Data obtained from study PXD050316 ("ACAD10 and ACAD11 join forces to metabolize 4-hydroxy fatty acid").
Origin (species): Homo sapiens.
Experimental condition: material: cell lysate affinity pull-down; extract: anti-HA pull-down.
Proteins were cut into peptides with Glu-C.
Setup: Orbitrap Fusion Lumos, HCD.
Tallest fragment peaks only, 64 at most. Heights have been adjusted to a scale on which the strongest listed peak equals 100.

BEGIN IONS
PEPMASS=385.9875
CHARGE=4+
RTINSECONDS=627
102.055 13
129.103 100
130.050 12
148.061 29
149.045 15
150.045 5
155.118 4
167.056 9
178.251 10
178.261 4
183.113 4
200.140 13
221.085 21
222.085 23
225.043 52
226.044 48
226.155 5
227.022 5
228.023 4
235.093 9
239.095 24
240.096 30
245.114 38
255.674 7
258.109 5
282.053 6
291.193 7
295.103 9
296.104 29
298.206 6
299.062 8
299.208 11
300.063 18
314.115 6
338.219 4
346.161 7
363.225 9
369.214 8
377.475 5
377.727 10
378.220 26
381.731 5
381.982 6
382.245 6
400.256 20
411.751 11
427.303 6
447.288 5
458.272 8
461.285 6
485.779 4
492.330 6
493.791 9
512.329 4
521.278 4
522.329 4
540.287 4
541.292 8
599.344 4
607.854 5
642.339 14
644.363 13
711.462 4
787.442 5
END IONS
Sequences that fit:
#1 KAKNLAKIRNKQE (strong)
Mods: none; Formula: C66H121N23O19; Calculated mass: 1539.9209 Da; Mass error: -0.0 ppm; Explained intensity: 13%; Bonds covered: 5 of 12; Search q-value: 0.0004; Observed mass: 1539.921 Da
Peaks accounted for:
mz,ion
148.061,y(1)
102.055,imm. E
200.140,b(2)
130.050,y(1)-H2O
493.791,y(8)++
458.272,y(7)++
381.982,parent-NH3++++ M+1
381.731,parent-NH3++++
258.109,y(2)-H2O
787.442,y(6)
183.113,b(2)-NH3